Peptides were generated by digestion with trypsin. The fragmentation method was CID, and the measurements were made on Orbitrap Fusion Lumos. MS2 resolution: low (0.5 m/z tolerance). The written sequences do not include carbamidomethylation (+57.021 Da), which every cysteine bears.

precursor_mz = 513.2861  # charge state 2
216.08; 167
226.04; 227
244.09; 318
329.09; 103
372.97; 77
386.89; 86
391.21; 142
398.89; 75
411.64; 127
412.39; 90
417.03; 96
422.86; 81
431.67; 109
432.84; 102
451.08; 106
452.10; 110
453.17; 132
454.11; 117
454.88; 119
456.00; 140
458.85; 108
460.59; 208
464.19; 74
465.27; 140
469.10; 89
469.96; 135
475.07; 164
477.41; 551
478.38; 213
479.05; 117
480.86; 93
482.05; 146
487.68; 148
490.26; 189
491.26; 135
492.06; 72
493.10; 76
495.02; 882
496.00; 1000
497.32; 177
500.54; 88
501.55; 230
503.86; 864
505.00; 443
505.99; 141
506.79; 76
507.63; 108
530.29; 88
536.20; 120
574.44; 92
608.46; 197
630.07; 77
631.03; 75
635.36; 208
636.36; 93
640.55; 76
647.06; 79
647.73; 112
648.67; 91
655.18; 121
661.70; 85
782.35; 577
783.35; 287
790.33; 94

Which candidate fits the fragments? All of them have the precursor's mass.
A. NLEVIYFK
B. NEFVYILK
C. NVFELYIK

NEFVYILK, labeled B.

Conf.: probable, 95%
Peak labels: 216.08 -> a2, 226.04 -> b2-H2O, 244.09 -> b2, 391.21 -> b3, 490.26 -> b4, 503.86 -> parent-H2O 2+, 536.20 -> y4, 635.36 -> y5, 636.36 -> y5 13C, 782.35 -> y6, 783.35 -> y6 13C